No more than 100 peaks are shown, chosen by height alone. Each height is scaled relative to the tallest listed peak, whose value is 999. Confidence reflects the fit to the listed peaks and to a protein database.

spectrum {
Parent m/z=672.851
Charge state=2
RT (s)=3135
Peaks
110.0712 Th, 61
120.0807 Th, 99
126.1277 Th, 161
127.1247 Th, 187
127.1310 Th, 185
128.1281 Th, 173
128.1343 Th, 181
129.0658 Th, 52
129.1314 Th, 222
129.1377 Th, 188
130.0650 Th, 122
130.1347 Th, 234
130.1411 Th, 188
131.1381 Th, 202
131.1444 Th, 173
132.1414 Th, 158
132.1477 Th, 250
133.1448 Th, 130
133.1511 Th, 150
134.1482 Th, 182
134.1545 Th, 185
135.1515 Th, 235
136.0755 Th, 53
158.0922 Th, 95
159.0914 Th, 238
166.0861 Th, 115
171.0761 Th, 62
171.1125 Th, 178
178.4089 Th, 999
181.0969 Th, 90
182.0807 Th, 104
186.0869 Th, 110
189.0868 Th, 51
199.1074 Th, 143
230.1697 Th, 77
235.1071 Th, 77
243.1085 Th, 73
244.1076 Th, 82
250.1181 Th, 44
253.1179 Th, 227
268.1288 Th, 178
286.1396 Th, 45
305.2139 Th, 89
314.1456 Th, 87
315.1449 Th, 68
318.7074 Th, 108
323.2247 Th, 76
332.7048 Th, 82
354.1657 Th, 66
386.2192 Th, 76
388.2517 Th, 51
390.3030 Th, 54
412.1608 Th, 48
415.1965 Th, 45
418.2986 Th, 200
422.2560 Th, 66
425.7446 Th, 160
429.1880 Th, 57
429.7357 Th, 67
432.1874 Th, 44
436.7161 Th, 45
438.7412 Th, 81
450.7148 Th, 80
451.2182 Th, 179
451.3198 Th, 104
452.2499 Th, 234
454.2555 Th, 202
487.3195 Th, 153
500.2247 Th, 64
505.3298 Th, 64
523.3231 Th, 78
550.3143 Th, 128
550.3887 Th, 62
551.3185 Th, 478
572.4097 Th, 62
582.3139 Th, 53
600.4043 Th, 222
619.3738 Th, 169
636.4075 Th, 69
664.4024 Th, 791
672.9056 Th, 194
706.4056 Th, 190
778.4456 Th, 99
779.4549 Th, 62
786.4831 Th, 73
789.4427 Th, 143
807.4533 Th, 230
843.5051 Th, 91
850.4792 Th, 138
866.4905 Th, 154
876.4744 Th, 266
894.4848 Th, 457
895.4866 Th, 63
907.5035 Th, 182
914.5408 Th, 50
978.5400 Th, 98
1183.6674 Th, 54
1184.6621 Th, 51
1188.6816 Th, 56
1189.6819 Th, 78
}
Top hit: (+304.21)-M(+15.99)VIWGANAY
Estimated confidence: 99%
Elemental formula: C56[13C]7H94N12[15N]2O16S | Monoisotopic mass: 1343.6868 Da | Matched intensity: 50% | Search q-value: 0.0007 | Taxon: Homo sapiens | Precursor neutral mass: 1343.687 Da | Cleavage: one end was not made by the enzyme | Residues whose order the peaks leave open: none
Peak labels: 664.4024 [b3]; 551.3185 [b2]; 132.1477 [reporter ion]; 159.0914 [immonium W]; 135.1515 [reporter ion]; 130.1347 [reporter ion]; 452.2499 [b1]; 253.1179 [y2]; 129.1314 [reporter ion]; 600.4043 [b3-CH4SO]; 131.1381 [reporter ion]; 130.1411 [reporter ion]; 129.1377 [reporter ion]; 127.1247 [reporter ion]; 127.1310 [reporter ion]; 134.1545 [reporter ion]; 907.5035 [b5]; 134.1482 [reporter ion]; 128.1343 [reporter ion]; 128.1281 [reporter ion]; 131.1444 [reporter ion]; 126.1277 [reporter ion]; 132.1414 [reporter ion]; 487.3195 [b2-CH4SO]; 133.1511 [reporter ion]; 850.4792 [b4]; 133.1448 [reporter ion]; 182.0807 [y1]; 978.5400 [b6]; 843.5051 [b5-CH4SO]; 305.2139 [cleaved tag]; 314.1456 [internal GANA]; 523.3231 [a2]; 235.1071 [y2-H2O]; 786.4831 [b4-CH4SO]; 243.1085 [internal GAN]; 636.4075 [a3]; 315.1449 [internal WGA]; 429.1880 [internal WGAN]; 136.0755 [immonium Y]; 914.5408 [b6-CH4SO]

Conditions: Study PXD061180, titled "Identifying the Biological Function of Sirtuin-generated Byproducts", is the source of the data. Derived from Homo sapiens. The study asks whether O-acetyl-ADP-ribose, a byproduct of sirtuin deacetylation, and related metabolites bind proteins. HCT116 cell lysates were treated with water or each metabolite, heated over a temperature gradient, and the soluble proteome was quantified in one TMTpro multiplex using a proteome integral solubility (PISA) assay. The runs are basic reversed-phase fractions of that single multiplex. Experimental condition: strain: HCT116; material: cell lysate; extract: soluble fraction after 48-58 °C heat gradient; multiplexed treatments: water control, O-acetyl-ADP-ribose, ADP-ribose, nicotinamide, NAD, AMP (1 mM each). Peptides were generated by digestion with trypsin. Spectra were recorded on Orbitrap Fusion Lumos using HCD fragmentation.